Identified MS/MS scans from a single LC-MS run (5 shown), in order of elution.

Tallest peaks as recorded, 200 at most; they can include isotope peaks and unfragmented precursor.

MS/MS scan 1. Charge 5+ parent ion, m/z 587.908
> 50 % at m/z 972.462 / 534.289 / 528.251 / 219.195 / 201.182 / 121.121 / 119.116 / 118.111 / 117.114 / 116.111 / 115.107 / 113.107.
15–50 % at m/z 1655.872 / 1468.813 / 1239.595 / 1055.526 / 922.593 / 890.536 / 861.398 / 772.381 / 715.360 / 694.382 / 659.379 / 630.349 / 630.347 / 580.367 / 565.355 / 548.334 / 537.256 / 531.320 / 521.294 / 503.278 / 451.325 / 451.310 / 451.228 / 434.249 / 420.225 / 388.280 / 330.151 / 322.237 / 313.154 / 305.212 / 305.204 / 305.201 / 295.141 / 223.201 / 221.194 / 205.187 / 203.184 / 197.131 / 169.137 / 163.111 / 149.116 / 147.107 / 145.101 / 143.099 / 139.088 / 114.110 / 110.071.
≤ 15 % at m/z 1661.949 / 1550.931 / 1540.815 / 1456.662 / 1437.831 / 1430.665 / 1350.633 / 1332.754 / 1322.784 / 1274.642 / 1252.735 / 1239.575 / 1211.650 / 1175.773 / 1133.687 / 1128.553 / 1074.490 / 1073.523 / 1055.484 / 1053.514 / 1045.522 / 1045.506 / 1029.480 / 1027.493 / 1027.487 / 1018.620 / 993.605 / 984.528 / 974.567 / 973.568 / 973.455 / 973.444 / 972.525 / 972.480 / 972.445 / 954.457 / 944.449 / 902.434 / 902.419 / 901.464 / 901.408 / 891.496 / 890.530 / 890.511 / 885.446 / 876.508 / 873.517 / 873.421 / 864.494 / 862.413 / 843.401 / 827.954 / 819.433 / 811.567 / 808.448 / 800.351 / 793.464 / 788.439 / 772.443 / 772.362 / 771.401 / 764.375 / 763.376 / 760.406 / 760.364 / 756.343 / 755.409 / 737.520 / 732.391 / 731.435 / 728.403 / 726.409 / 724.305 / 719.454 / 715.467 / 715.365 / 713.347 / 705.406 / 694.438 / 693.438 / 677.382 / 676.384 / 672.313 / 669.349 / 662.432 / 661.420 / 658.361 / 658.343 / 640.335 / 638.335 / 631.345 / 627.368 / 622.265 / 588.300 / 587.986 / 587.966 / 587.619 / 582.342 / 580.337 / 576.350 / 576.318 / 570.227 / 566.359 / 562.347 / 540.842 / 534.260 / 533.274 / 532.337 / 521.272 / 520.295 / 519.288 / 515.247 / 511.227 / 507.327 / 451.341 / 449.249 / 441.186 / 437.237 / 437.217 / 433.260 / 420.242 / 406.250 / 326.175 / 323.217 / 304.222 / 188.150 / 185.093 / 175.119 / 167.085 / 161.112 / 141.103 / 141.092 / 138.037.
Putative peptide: (+304.21)-ESHGGEATPSQIDK(+304.21)PVENK(+304.21)
Posterior probability: 99%
Other candidates: none
Fragment ions: y(1)+ (451.325), y(2)+ (565.355), y(4)+ (793.464), y(5)+ (890.536), y(7)+ (1437.831), y(8)+ (1550.931), b(1)+ (434.249), b(2)+ (521.294), b(3)+ (658.343), b(4)+ (715.365), b(5)+ (772.381), b(6)++ (451.228), b(7)+ (972.462), b(8)+ (1073.523), b(8)++ (537.256), y(2)-NH3+ (548.334), y(3)-H2O+ (676.384), y(9)-NH3+ (1661.949), y(12)-H2O++ (973.568), b(2)-H2O+ (503.278), b(3)-H2O+ (640.335), b(7)-H2O+ (954.457), b(8)-H2O+ (1055.526), b(8)-H2O++ (528.251), b(10)-H2O+ (1239.595), a(3)+ (630.349), a(8)+ (1045.522), internal IDK(+304.21) (661.420), imm H (110.071), intact tag (305.212), tag reporter (113.107), tag reporter (114.110), tag reporter (115.107), tag reporter (116.111), tag reporter (117.114), tag reporter (118.111), tag reporter (119.116), tag reporter (121.121), y(2)+ M+1 (566.359), y(3)-H2O+ M+1 (677.382)

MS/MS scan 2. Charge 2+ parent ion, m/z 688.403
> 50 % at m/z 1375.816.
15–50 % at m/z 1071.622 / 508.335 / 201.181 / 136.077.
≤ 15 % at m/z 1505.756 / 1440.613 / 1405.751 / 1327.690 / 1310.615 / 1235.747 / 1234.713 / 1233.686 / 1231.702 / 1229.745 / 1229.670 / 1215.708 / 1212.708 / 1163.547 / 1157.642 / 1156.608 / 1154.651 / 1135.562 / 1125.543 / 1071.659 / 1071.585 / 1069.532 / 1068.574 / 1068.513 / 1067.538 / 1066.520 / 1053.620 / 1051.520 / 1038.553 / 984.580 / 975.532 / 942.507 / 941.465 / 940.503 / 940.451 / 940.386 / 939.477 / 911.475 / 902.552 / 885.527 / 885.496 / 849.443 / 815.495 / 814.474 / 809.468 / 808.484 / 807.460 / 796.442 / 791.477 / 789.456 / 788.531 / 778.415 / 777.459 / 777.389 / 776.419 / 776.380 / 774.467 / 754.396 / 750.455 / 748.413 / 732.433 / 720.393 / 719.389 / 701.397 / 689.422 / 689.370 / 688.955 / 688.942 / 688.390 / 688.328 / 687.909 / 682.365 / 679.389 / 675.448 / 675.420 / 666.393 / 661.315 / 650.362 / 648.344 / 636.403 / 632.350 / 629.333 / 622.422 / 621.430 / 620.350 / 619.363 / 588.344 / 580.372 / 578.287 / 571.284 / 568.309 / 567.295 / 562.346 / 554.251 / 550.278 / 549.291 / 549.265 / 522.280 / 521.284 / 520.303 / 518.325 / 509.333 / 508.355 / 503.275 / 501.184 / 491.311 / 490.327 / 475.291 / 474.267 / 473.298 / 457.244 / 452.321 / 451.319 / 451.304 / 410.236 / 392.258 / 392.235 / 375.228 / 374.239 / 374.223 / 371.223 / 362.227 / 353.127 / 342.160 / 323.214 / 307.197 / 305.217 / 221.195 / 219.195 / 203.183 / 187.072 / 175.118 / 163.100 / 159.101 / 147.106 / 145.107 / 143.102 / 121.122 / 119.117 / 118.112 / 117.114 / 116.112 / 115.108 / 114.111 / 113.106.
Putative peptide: (+304.21)-SVAIINPTTR
Posterior probability: 90%
Other candidates: none
Fragment ions: y(1)+ (175.118), y(4)+ (474.267), y(6)+ (701.397), y(7)+ (814.474), y(8)+ (885.527), y(9)+ (984.580), b(1)+ (392.235), b(2)+ (491.311), b(3)+ (562.346), b(4)+ (675.420), b(5)+ (788.531), b(6)+ (902.552), y(4)-NH3+ (457.244), y(5)-NH3+ (571.284), b(2)-H2O+ (473.298), prec+ (1375.816), tag reporter (113.106), tag reporter (114.111), tag reporter (115.108), tag reporter (116.112), tag reporter (117.114), tag reporter (118.112), tag reporter (119.117), tag reporter (121.122)

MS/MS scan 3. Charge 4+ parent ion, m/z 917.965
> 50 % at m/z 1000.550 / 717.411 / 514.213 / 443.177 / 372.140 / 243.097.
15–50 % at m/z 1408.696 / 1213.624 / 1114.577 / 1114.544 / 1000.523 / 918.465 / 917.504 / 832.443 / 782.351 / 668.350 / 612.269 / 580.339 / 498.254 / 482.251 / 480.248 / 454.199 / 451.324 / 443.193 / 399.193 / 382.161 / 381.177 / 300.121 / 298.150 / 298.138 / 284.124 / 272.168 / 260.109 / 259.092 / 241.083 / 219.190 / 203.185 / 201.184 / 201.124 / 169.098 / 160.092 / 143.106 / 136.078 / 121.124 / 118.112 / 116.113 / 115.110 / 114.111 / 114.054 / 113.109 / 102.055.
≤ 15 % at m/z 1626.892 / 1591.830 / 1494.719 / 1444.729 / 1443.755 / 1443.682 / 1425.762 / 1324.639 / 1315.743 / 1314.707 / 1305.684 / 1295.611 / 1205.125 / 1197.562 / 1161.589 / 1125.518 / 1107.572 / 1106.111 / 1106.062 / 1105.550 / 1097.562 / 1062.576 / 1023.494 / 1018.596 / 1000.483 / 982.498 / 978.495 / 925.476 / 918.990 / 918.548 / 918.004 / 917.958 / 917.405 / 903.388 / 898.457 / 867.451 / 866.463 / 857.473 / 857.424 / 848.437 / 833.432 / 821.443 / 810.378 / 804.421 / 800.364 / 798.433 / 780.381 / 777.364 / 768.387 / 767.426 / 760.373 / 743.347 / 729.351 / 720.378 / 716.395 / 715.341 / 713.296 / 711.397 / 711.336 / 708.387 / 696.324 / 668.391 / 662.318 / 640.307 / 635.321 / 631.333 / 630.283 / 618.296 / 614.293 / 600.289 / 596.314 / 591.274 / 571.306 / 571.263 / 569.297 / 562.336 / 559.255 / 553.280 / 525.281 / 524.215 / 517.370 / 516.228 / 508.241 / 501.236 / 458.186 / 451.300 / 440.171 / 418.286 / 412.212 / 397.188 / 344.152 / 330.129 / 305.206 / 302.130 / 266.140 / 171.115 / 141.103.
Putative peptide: (+42.01)-AEEAAASETSATVAQPAETVAVVETVNPADHEK(+304.21)
Posterior probability: 90%
Other candidates: none
Fragment ions: y(1)+ (451.324), y(3)+ (717.411), y(4)+ (832.443), y(6)+ (1000.550), y(7)+ (1114.577), y(8)+ (1213.624), y(9)+ (1314.707), y(10)+ (1443.755), y(12)++ (821.443), y(20)++ (1205.125), b(2)+ (243.097), b(3)+ (372.140), b(4)+ (443.177), b(5)+ (514.213), y(7)-NH3+ (1097.562), y(13)-NH3++ (848.437), y(25)-H2O++ (1425.762), a(3)+ (344.152), prec++++ (917.958), internal PAD (284.124), internal PAE (298.138), internal EEA (330.129), internal PAETV (498.254), imm E (102.055), tag reporter (113.109), tag reporter (114.111), tag reporter (115.110), tag reporter (116.113), tag reporter (118.112)

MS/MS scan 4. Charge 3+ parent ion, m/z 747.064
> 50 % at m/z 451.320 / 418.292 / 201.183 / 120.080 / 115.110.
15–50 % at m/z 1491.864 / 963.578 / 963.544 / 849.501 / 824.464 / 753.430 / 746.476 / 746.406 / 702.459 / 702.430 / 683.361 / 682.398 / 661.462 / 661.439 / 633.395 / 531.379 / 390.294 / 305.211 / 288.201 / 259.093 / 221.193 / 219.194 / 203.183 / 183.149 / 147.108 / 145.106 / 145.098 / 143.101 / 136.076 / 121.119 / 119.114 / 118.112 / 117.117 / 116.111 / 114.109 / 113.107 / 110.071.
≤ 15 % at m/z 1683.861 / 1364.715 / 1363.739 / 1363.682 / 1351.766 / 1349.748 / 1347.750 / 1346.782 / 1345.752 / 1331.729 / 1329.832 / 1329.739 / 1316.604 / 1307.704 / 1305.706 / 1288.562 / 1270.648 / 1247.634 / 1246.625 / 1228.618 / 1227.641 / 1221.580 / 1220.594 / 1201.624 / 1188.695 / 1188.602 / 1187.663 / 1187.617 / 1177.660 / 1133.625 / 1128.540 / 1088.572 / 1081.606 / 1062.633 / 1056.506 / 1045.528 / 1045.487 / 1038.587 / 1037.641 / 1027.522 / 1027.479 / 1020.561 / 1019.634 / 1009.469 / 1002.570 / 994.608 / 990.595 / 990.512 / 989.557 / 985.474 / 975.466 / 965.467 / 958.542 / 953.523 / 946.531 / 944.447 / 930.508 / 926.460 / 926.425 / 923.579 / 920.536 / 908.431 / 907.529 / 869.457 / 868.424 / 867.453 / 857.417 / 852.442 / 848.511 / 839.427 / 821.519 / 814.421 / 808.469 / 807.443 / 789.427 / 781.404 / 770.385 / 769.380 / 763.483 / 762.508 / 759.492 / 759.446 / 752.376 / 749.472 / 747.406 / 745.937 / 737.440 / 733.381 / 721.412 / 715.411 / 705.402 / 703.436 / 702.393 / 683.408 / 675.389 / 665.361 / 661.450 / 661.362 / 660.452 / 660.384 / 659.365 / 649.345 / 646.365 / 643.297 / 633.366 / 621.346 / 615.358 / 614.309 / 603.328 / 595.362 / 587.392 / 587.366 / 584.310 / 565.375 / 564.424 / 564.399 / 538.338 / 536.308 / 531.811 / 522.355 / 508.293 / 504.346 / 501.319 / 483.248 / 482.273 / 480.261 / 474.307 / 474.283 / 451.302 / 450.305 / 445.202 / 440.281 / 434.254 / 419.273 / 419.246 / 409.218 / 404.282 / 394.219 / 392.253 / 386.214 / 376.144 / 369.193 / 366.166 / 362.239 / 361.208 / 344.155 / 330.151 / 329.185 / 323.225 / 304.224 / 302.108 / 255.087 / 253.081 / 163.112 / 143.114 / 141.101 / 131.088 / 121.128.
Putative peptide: (+304.21)-GSSFSSSTISAVAASLAHVR
Posterior probability: 90%
Other candidates: none
Fragment ions: y(4)+ (482.273), y(5)+ (595.362), y(6)+ (682.398), y(7)+ (753.430), y(8)+ (824.464), y(11)+ (1081.606), y(17)++ (852.442), b(4)+ (683.361), b(6)+ (857.417), b(7)+ (944.447), b(8)+ (1045.487), y(3)-NH3+ (394.219), y(8)-NH3+ (807.443), y(12)-NH3+ (1177.660), b(4)-H2O+ (665.361), b(5)-H2O+ (752.376), b(6)-H2O+ (839.427), b(7)-H2O+ (926.460), b(8)-H2O+ (1027.479), a(3)+ (508.293), imm H (110.071), intact tag (305.211), tag reporter (113.107), tag reporter (114.109), tag reporter (115.110), tag reporter (116.111), tag reporter (117.117), tag reporter (118.112), tag reporter (119.114), tag reporter (121.119), y(6)+ M+1 (683.408)

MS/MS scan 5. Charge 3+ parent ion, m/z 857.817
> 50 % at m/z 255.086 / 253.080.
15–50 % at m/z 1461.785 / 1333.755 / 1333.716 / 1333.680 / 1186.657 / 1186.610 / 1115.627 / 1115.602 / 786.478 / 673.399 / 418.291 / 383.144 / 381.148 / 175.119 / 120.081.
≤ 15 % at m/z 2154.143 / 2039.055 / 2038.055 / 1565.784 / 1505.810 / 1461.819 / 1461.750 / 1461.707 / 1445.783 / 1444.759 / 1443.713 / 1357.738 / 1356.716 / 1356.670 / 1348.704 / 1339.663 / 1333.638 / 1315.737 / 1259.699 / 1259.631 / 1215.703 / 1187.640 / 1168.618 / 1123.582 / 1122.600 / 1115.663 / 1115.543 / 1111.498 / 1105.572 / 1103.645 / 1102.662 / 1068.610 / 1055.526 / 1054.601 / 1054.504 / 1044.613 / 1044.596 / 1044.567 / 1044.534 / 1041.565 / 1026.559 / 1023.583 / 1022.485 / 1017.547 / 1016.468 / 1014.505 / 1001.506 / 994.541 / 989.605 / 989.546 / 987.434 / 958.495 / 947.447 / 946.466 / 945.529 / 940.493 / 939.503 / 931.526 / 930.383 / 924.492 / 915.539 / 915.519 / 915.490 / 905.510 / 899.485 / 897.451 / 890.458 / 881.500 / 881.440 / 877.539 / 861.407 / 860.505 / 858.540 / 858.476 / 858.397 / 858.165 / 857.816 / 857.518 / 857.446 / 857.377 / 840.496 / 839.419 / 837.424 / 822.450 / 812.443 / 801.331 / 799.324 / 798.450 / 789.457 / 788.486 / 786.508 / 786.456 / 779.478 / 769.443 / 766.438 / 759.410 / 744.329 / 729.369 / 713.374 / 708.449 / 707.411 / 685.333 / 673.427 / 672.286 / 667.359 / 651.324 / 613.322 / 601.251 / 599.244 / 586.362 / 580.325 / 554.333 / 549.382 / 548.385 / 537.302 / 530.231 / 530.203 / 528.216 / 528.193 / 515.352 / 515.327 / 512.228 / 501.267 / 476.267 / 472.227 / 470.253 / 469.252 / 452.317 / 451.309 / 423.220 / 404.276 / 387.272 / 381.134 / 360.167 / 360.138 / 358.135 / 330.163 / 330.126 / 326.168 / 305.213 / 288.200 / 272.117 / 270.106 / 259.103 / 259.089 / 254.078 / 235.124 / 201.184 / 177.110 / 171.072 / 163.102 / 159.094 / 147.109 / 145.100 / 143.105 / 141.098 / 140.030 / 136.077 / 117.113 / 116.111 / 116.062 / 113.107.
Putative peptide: (+304.21)-IPLTEMLLPHQISPVEFFR
Posterior probability: 90%
Other candidates: none
Fragment ions: y(1)+ (175.119), y(3)+ (469.252), y(7)+ (881.440), y(8)+ (994.541), y(9)+ (1122.600), y(10)+ (1259.631), y(11)+ (1356.716), y(18)+ (2154.143), b(1)+ (418.291), b(2)+ (515.352), b(6)+ (989.546), b(7)+ (1102.662), b(11)++ (789.457), y(9)-NH3+ (1105.572), y(11)-NH3+ (1339.663), prec+++ (857.816), intact tag (305.213), tag reporter (113.107), tag reporter (116.111), tag reporter (117.113)

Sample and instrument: The sample under study is from Arachis hypogaea. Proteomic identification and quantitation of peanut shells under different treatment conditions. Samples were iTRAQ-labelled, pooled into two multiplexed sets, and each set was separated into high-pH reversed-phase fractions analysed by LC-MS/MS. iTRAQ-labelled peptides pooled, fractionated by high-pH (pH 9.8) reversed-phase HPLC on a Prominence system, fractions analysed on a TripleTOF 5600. Conditions of this sample: run type: fraction series; material: shell; extract: high-pH reversed-phase peptide fraction; itraq channels: mixed treatment conditions. Enzyme used for proteolysis: trypsin. Source instrument: TripleTOF 5600.